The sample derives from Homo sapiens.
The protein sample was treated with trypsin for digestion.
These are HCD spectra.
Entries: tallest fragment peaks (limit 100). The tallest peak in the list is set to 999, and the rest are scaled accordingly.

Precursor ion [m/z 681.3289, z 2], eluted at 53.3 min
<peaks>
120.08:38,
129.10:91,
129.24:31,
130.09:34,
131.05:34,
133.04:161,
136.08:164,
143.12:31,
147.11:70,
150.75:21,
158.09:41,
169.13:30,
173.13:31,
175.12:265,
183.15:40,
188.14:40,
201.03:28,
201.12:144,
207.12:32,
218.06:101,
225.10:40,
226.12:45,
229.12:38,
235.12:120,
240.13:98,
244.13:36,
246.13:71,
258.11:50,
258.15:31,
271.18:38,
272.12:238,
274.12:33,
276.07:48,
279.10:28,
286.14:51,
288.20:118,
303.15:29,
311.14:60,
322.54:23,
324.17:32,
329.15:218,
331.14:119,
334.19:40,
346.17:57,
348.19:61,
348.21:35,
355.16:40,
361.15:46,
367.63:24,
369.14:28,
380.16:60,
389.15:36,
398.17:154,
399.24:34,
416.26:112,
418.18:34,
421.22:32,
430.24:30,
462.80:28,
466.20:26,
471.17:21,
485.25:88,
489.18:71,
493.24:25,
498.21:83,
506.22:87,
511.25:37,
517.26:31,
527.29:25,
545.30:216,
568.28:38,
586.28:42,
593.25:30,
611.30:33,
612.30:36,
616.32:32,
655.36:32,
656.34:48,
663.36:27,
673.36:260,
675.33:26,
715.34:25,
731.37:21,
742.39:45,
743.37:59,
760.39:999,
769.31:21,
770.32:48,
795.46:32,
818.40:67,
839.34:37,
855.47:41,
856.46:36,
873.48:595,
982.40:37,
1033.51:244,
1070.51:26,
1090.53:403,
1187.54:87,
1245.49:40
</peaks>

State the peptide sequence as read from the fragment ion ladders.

The precursor at m/z 681.3289, charge 2+, has a neutral mass of 1360.643 Da.

Beginning at water plus a proton (19.018), read the y ions from the C-terminus:
y1 175.12: +156.10 = R
y2 288.20: +113.08 = L/I
y3 416.26: +128.06 = Q
y4 545.30: +129.04 = E
y5 673.36: +128.06 = Q
y6 760.39: +87.03 = S
y7 873.48: +113.09 = L/I
y8 1033.51: +160.03 = C(+57.02)
y9 1090.53: +57.02 = G
From the last y ion to the intact peptide (MH+): 271.12 = a gap, perhaps D + R

b ladder, read from the N-terminal end, beginning with a proton (1.007):
b2 272.12: +271.11 = a gap, perhaps D + R
b3 329.15: +57.03 = G
b4 489.18: +160.03 = C(+57.02)
b? 1187.54: +698.36 = an unresolved gap
Final b -> MH+ less water: 156.10 = R

So far the sequence reads <271.11>GC(+57.02)LSQEQLR, with masses in place of the unread parts. Any L could be I.

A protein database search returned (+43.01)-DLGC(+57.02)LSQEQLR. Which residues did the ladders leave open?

- (+43.01)-DL: calculated 271.117, observed 271.11
Peptide mass: 1360.641 Da (calculated).

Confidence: 99%
Peak identities: 131.05 -> a1, 133.04 -> imm C(cam), 158.09 -> y1-NH3, 173.13 -> internal LS-CO, 175.12 -> y1, 201.12 -> internal LS, 218.06 -> internal GC(+57.02), 244.13 -> a2, 246.13 -> internal C(+57.02)L-CO, 258.11 -> internal QE, 271.18 -> y2-NH3, 272.12 -> b2, 274.12 -> internal C(+57.02)L, 288.20 -> y2, 311.14 -> b3-H2O, 329.15 -> b3, 331.14 -> internal LGC(+57.02), 361.15 -> internal C(+57.02)LS, 399.24 -> y3-NH3, 416.26 -> y3, 418.18 -> internal GC(+57.02)LS, 471.17 -> b4-H2O, 489.18 -> b4, 517.26 -> y8^2, 527.29 -> y4-H2O, 545.30 -> y4, 655.36 -> y5-H2O, 656.34 -> y5-NH3, 673.36 -> y5, 742.39 -> y6-H2O, 743.37 -> y6-NH3, 760.39 -> y6, 855.47 -> y7-H2O, 856.46 -> y7-NH3, 873.48 -> y7, 1033.51 -> y8, 1090.53 -> y9, 1187.54 -> b10